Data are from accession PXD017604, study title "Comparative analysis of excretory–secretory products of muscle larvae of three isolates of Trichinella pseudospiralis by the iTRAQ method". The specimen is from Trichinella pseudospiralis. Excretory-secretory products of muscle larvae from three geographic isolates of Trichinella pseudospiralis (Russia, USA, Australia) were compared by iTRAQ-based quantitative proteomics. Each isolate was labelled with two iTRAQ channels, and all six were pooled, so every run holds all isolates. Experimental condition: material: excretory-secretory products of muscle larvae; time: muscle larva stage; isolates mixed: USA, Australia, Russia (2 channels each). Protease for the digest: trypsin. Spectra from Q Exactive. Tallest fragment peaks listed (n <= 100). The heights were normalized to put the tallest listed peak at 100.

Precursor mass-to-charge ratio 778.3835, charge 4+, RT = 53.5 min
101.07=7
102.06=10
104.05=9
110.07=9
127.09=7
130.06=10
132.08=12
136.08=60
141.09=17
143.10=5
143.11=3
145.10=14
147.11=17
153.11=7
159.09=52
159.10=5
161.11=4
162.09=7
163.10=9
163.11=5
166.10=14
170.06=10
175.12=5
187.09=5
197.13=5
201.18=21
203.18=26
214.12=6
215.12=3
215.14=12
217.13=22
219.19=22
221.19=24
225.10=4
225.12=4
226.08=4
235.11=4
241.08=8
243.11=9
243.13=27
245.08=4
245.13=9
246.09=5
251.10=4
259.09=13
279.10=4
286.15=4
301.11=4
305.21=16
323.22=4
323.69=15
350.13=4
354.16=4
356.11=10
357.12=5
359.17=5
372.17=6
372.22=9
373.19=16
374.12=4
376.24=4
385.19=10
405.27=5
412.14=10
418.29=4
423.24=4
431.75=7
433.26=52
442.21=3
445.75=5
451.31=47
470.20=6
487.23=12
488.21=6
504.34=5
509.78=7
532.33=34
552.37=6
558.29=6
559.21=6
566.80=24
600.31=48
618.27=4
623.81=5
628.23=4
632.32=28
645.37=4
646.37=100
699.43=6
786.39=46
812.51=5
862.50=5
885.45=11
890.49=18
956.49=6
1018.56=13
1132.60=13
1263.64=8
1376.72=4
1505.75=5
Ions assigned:
101.07: immonium Q
102.06: immonium E
104.05: immonium M
136.08: immonium Y
159.09: immonium W
214.12: int VN
215.14: int LE-CO
217.13: int PF-CO
225.12: int LE-H2O
235.11: int YA
241.08: int EE-H2O
243.11: int QN
243.13: int LE
245.08: int ED
245.13: int PF
246.09: int NM
251.10: int DY-CO
259.09: int EE
279.10: int DY
286.15: int VW
350.13: int DYA
354.16: int ELE-H2O
356.11: int EED-H2O
359.17: int NML
372.17: int ELE
373.19: int PFQ
374.12: int EED
385.19: y(3)-NH3²⁺
405.27: a(1)
433.26: b(1)
451.31: y(1)
487.23: int QNML
488.21: int NMLE
504.34: a(2)
532.33: b(2)
600.31: y(2)
618.27: int PFQNM
646.37: b(3)
786.39: y(3)
862.50: a(5)
885.45: y(4)
890.49: b(5)
956.49: y(5)
1018.56: b(6)
1132.60: b(7)
1263.64: b(8)
1376.72: b(9)
1505.75: b(10)
ID: [iTRAQ8plex]-QVNPFQNMLELEEDYAVWC[Methylthio]K[iTRAQ8plex] (prob. 99%)
Mods: an iTRAQ 8-plex tag on the N-terminus, methylthio (MMTS) blocking on C19 and an iTRAQ 8-plex tag on K20
Explained intensity: 62%
Cleavages seen: 14 of 19